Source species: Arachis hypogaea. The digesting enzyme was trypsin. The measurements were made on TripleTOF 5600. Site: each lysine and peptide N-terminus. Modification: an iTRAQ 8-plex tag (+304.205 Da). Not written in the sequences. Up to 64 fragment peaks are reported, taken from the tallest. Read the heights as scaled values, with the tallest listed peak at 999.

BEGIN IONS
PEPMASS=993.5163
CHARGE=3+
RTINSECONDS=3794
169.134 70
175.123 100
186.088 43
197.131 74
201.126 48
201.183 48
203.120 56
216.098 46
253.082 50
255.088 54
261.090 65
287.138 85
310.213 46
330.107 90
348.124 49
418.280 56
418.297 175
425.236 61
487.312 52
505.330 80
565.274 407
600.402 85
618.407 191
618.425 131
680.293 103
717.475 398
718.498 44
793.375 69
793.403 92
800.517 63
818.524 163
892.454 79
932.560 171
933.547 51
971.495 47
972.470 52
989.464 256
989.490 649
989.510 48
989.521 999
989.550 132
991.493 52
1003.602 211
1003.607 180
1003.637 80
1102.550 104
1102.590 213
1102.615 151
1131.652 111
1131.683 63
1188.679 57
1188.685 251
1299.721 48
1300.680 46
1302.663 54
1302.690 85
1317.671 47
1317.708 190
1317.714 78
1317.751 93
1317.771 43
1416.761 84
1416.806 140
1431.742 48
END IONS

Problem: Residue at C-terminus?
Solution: Arginine, written R.

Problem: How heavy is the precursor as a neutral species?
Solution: Mass (neutral) 2977.527 Da, computed as (m/z − 1.00728) × 3.

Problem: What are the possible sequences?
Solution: LSLVTNAQGEVMESLLPVLDNFER
Estimated confidence: 0.99

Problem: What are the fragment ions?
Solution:
y4 565.274
y5 680.293
y6 793.375
y7 892.454
y8 989.510
y9 1102.590
y11 1302.690
y12 1431.742
b1 418.297
b2 505.330
b3 618.407
b4 717.475
b5 818.524
b6 932.560
b7 1003.607
b8 1131.652
b9 1188.685
b10 1317.714
b11 1416.806
y2-NH3 287.138
y8-H2O 971.495
y8-NH3 972.470
b2-H2O 487.312
b3-H2O 600.402
b5-H2O 800.517
b10-H2O 1299.721
b10-NH3 1300.680
internal NA 186.088
internal TN 216.098
internal ME 261.090
internal LPV 310.213
internal MES 348.124
internal PVLD 425.236

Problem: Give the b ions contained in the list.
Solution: b1, b2, b3, b4, b5, b6, b7, b8, b9, b10 and b11.